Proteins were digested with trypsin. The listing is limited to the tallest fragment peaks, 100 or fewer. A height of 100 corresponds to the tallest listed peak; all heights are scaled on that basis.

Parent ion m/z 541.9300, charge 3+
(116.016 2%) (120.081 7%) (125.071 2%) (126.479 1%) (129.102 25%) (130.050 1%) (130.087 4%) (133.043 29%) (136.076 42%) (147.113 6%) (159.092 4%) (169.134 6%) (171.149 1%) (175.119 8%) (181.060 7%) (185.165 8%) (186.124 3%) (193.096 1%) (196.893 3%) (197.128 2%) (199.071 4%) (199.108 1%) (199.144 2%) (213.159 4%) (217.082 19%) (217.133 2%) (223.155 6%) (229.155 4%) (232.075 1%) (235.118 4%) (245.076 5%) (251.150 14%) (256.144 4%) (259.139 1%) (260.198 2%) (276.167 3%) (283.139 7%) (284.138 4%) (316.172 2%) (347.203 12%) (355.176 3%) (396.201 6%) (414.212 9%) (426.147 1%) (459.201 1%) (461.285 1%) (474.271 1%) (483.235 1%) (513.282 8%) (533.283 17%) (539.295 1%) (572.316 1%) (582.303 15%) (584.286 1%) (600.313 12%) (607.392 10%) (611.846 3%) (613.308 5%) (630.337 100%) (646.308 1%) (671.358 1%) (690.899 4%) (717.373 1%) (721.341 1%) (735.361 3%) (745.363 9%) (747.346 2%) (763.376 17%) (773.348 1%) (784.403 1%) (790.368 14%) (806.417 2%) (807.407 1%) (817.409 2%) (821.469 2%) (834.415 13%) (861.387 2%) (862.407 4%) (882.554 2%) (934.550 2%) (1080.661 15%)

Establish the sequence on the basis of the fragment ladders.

A neutral mass of 1622.768 Da follows from the precursor at m/z 541.9300 with charge 3+.

With water plus a proton (19.018) as the starting point, the y ladder from the C-terminus reads:
y1 175.119: +156.101 = R
y2 276.167: +101.048 = T
y3 347.203: +71.036 = A
y4 533.283: +186.080 = W
y5 630.337: +97.054 = P
y6 790.368: +160.031 = C(+57.02)
MH+ exceeds the last y ion by 833.41, corresponding to an unassigned stretch

b series (read from the N-terminus; start 1.007, a proton):
b2 251.150: +250.143 = possibly H + L/I (order not shown)
b3 414.212: +163.062 = Y
b4 513.282: +99.070 = V
b5 600.313: +87.031 = S
b6 763.376: +163.063 = Y
b7 834.415: +71.039 = A

So far the sequence reads {250.143}YVSYAC[Carbamidomethyl]PWATR, with masses in place of the unread parts.

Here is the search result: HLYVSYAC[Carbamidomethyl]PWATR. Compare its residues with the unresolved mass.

- HL: calculated 250.143, observed 250.143
Peptide mass: 1622.766 Da (calculated).

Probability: 99%
Marked peaks: 175.119 y1, 276.167 y2, 347.203 y3, 533.283 y4, 630.337 y5, 790.368 y6, 251.150 b2, 414.212 b3, 513.282 b4, 600.313 b5, 763.376 b6, 834.415 b7, 259.139 y2-NH3, 613.308 y5-NH3, 396.201 b3-H2O, 582.303 b5-H2O, 745.363 b6-H2O, 223.155 a2, 572.316 a5, 806.417 a7, 232.075 AC[Carbamidomethyl] internal, 256.144 PW-CO internal, 284.138 PW internal, 355.176 PWA internal, 133.043 immonium C(cam), 136.076 immonium Y, 159.092 immonium W